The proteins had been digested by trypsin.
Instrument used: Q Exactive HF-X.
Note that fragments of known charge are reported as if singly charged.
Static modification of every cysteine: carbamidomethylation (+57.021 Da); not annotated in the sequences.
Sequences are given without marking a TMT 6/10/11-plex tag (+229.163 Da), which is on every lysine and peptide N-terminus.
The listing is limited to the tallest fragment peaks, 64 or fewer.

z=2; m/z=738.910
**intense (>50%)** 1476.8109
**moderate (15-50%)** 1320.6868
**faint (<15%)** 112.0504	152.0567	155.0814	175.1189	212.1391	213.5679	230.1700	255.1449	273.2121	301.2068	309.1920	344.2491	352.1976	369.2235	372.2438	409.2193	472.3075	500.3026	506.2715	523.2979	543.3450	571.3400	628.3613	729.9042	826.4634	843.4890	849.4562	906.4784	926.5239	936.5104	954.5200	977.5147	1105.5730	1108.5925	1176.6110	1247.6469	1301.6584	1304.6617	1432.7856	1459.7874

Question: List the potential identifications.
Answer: AAQAGPTQPGPPR (99%)

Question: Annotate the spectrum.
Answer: 155.0814 (internal GP), 175.1189 (y1), 230.1700 (tag ion), 255.1449 (y2-NH3), 273.2121 (a1), 301.2068 (b1), 344.2491 (a2), 352.1976 (y3-NH3), 369.2235 (y3), 372.2438 (b2), 409.2193 (y4-NH3), 472.3075 (a3), 500.3026 (b3), 506.2715 (y5-NH3), 523.2979 (y5), 543.3450 (a4), 571.3400 (b4), 628.3613 (b5), 729.9042 (precursor-H2O^2), 826.4634 (b7), 849.4562 (y8), 906.4784 (y9), 926.5239 (a8), 936.5104 (b8-H2O), 954.5200 (b8), 977.5147 (y10), 1105.5730 (y11), 1108.5925 (b10), 1176.6110 (y12), 1476.8109 (precursor)

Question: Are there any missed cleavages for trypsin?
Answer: It has none.

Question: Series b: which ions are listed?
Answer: b1, b2, b3, b4, b5, b7, b8 and b10.

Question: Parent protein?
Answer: PHD finger protein 23 (PHF23, Q9BUL5), residues 101 to 113.